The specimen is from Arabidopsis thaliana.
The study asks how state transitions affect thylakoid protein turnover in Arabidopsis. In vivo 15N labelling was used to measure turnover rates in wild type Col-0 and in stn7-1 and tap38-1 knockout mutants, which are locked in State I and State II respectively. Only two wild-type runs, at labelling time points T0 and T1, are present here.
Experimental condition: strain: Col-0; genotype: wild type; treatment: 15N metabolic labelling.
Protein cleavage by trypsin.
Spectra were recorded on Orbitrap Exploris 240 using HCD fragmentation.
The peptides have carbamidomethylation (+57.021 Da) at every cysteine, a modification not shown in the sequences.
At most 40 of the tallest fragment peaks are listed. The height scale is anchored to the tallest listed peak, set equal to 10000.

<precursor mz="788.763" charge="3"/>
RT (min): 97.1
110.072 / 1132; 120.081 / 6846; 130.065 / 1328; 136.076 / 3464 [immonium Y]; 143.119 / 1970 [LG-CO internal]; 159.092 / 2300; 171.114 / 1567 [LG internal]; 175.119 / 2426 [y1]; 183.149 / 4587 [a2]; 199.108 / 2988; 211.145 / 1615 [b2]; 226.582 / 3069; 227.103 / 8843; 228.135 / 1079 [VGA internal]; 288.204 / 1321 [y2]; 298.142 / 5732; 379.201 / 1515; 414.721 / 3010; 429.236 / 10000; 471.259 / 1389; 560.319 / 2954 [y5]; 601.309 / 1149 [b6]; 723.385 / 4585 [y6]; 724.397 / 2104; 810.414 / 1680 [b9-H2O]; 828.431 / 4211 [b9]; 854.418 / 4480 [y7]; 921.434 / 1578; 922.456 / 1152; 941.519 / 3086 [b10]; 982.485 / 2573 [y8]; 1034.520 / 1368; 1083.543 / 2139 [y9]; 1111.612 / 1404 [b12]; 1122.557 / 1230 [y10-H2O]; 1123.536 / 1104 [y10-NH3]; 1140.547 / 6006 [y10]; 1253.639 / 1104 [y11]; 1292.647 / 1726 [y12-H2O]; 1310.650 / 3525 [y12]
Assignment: PISATMVGALLGLGTQMYSNALR
Confidence in the match: 0.45
Other contenders: PLSATMVGALLGLGTQMYSNALR, probability 0.45
I/L variants: identical fragment masses.